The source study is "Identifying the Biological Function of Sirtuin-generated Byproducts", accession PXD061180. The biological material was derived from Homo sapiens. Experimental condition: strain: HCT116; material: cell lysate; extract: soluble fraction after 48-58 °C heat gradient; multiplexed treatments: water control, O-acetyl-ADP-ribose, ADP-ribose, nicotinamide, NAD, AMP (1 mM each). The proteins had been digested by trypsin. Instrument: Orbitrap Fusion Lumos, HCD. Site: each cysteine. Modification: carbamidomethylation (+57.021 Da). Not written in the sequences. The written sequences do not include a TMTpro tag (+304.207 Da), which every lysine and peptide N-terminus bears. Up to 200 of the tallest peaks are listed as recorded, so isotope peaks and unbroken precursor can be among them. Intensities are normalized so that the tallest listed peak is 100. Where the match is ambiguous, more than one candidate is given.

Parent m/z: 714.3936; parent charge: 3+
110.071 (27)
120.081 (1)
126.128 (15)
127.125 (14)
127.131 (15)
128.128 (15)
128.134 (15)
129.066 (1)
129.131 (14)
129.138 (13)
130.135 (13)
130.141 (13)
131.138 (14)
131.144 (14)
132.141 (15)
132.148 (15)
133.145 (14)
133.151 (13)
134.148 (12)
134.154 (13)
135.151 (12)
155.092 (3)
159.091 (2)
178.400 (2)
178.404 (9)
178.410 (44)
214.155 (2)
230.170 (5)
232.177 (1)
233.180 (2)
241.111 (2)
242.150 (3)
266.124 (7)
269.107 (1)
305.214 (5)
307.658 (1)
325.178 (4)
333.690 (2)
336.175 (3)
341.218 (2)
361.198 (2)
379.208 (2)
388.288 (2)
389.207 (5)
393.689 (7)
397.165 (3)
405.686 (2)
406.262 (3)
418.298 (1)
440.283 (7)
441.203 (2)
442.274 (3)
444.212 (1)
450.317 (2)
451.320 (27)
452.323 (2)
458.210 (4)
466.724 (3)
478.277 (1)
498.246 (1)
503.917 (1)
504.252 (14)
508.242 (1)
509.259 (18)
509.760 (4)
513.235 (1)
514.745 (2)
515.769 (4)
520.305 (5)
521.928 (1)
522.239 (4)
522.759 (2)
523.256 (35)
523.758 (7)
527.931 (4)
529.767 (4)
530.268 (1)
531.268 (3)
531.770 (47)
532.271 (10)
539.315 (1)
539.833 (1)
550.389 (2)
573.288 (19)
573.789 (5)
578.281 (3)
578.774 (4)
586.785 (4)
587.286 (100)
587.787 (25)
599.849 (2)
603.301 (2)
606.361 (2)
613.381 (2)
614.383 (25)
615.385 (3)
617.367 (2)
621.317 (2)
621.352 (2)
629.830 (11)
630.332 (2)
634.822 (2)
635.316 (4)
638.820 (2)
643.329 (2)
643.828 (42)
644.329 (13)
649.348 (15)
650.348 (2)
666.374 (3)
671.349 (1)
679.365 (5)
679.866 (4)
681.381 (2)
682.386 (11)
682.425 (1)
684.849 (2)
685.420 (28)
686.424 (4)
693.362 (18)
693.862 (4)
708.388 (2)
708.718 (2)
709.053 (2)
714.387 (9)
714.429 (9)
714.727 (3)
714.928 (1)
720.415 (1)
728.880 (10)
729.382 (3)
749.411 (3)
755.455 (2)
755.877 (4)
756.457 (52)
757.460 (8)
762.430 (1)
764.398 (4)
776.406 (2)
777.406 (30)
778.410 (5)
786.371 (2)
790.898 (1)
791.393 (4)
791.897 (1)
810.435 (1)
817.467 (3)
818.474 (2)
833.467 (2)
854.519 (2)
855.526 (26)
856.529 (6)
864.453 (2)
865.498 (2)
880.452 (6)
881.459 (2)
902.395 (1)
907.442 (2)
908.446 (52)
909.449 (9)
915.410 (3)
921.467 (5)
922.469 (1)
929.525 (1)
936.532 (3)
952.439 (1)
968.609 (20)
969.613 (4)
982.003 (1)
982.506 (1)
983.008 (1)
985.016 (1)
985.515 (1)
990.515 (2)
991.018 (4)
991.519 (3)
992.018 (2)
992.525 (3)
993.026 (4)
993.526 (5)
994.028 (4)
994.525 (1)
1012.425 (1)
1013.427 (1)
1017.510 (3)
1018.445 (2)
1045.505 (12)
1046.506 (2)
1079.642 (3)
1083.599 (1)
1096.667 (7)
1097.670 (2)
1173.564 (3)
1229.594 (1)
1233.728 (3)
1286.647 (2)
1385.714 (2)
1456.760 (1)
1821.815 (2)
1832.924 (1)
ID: TNEQMHQLVAAYK (99%)
PTMs: only the fixed ones | Formula: C82[13C]14H155N21[15N]4O27S | Monoisotopic mass: 2140.1596 Da | Mass error: -0.3 ppm | Intensity explained: 69% | Bond coverage: 12 of 12 | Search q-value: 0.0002 | Source protein: Annexin A6 (ANXA6, P08133) | Taxon: Homo sapiens | Residues the ladder does not order: none
Assigned peaks: 110.071 H immonium, 126.128 reporter ion, 127.125 reporter ion, 127.131 reporter ion, 128.128 reporter ion, 128.134 reporter ion, 129.131 reporter ion, 129.138 reporter ion, 130.135 reporter ion, 130.141 reporter ion, 131.138 reporter ion, 131.144 reporter ion, 132.141 reporter ion, 132.148 reporter ion, 133.145 reporter ion, 133.151 reporter ion, 134.148 reporter ion, 134.154 reporter ion, 135.151 reporter ion, 214.155 QL-CO internal, 241.111 MH-CO internal, 242.150 QL internal, 266.124 HQ internal, 269.107 MH internal, 305.214 intact tag, 341.218 QLV internal, 379.208 HQL internal, 397.165 QMH internal, 406.262 b1, 451.320 y1, 452.323 y1 13C, 478.277 HQLV internal, 514.745 b6-NH3^2, 520.305 b2, 523.256 b6^2, 523.758 b6^2 13C, 578.281 b7-H2O^2, 578.774 b7-NH3^2, 587.286 b7^2, 587.787 b7^2 13C, 614.383 y2, 615.385 y2 13C, 617.367 y8^2, 621.352 a3, 634.822 b8-H2O^2, 635.316 b8-NH3^2, 643.828 b8^2, 644.329 b8^2 13C, 649.348 b3, 650.348 b3 13C, 684.849 b9-NH3^2, 685.420 y3, 686.424 y3 13C, 693.362 b9^2, 693.862 b9^2 13C, 708.388 precursor-H2O^3, 708.718 precursor-H2O^3 13C, 709.053 precursor-H2O^3 13C2, 728.880 b10^2, 729.382 b10^2 13C, 749.411 a4, 756.457 y4, 757.460 y4 13C, 764.398 b11^2, 777.406 b4, 778.410 b4 13C, 855.526 y5, 856.529 y5 13C, 880.452 a5, 881.459 a5 13C, 908.446 b5, 909.449 b5 13C, 968.609 y6, 969.613 y6 13C, 1017.510 a6, 1045.505 b6, 1046.506 b6 13C, 1079.642 y7-NH3, 1096.667 y7, 1097.670 y7 13C, 1173.564 b7, 1233.728 y8, 1286.647 b8, 1385.714 b9, 1456.760 b10